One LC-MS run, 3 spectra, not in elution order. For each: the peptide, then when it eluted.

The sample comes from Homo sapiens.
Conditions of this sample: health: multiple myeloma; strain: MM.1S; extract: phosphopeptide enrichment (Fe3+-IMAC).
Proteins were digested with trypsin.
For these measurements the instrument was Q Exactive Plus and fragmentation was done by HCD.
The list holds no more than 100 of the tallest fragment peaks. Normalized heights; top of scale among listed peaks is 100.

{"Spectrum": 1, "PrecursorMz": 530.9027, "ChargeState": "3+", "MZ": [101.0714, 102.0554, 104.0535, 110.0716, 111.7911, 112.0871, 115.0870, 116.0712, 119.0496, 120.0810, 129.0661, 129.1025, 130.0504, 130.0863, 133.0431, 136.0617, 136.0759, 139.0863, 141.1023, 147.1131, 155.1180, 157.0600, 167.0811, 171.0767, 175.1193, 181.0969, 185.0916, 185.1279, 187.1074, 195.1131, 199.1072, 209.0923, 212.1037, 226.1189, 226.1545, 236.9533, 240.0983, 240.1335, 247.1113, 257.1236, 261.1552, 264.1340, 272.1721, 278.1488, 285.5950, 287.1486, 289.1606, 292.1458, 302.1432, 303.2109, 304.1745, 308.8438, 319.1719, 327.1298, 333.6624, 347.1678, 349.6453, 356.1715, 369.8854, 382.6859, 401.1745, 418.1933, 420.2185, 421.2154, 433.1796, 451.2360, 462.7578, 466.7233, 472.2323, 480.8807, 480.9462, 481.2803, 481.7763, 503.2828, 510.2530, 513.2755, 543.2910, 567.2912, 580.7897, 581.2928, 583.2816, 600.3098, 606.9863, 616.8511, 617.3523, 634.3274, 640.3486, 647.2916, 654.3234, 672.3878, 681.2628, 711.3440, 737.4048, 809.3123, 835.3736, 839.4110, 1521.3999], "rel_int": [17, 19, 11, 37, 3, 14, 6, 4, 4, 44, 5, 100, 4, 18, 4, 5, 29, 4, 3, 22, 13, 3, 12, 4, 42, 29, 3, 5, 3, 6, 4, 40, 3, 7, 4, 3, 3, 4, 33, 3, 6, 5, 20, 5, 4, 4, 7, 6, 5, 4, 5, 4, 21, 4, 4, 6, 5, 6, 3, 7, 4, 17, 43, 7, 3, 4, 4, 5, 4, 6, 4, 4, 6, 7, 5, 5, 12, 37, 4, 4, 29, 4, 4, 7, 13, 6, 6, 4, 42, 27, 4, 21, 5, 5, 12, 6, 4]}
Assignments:
m/z 101.0714: Q immonium
m/z 102.0554: E immonium
m/z 112.0871: R-NH3 immonium
m/z 120.0810: F immonium
m/z 175.1193: y1
m/z 292.1458: b5-H3PO4²⁺
m/z 302.1432: y3-NH3
m/z 319.1719: y3
m/z 356.1715: b6-H3PO4²⁺
m/z 382.6859: y7-H2O²⁺
m/z 420.2185: y4
m/z 567.2912: y5
m/z 583.2816: b5-H3PO4
m/z 647.2916: y11-NH3²⁺
m/z 654.3234: y6
m/z 681.2628: b5
m/z 711.3440: b6-H3PO4
m/z 809.3123: b6
m/z 839.4110: b7-H3PO4
Putative peptide: S(+79.97)LREDQQSFTGSR (confidence 99%)
Elution time: 89.9 minutes

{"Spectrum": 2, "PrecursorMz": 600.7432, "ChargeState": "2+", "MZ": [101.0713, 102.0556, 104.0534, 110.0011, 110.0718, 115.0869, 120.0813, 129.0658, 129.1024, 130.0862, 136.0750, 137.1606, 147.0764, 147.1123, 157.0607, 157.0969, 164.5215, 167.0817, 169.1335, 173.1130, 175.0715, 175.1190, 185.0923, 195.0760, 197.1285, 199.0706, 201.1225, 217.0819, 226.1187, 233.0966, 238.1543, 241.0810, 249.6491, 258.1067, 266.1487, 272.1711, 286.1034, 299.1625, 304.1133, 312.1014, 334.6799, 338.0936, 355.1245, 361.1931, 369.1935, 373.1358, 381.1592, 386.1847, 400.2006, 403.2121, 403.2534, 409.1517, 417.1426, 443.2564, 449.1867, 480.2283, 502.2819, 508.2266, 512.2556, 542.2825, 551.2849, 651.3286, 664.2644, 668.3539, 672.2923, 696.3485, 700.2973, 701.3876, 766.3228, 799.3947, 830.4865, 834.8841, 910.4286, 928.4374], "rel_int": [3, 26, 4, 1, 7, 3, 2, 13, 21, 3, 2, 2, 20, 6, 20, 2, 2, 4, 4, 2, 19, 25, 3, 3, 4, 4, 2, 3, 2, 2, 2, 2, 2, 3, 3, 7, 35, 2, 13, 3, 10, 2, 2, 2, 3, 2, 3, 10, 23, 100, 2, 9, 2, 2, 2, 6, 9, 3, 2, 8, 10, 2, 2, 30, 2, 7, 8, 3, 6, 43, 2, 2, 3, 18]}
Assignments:
m/z 102.0556: E immonium
m/z 104.0534: M immonium
m/z 147.0764: a2
m/z 157.0607: b2-H2O
m/z 169.1335: PV-CO internal
m/z 175.0715: b2
m/z 175.1190: y1
m/z 197.1285: PV internal
m/z 199.0706: SE-H2O internal
m/z 217.0819: SE internal
m/z 286.1034: b3-H2O
m/z 304.1133: b3
m/z 334.6799: y6-H3PO4²⁺
m/z 386.1847: y3-NH3
m/z 400.2006: y7-H3PO4²⁺
m/z 403.2121: y3
m/z 417.1426: b4-H2O
m/z 449.1867: y7²⁺
m/z 502.2819: y4
m/z 668.3539: y6-H3PO4
m/z 700.2973: b7-H3PO4
m/z 766.3228: y6
m/z 799.3947: y7-H3PO4
m/z 928.4374: y8-H3PO4
Putative peptide: SSEMS(+79.97)PVPMR (confidence 99%)
Elution time: 117.4 minutes

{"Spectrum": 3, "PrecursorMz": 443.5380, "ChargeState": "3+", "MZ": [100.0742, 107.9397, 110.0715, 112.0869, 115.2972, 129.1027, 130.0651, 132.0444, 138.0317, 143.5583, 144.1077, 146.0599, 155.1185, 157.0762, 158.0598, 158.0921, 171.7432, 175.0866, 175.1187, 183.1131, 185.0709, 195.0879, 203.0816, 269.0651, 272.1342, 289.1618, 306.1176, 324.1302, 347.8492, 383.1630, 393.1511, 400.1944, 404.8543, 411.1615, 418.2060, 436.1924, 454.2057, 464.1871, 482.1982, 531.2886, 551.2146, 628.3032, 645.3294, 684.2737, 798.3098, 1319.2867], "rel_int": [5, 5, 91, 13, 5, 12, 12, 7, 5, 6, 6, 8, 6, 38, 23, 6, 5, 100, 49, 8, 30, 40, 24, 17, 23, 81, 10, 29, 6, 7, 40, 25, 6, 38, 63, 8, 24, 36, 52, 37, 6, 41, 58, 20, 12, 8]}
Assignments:
m/z 112.0869: R-NH3 immonium
m/z 158.0921: y1-NH3
m/z 175.1187: y1
m/z 272.1342: y2-NH3
m/z 289.1618: y2
m/z 400.1944: y3-H2O
m/z 418.2060: y3
m/z 531.2886: y4
m/z 798.3098: b5
Putative peptide: (+42.01)-MMRRT(+79.97)LENR (confidence 99%)
Elution time: 35.9 minutes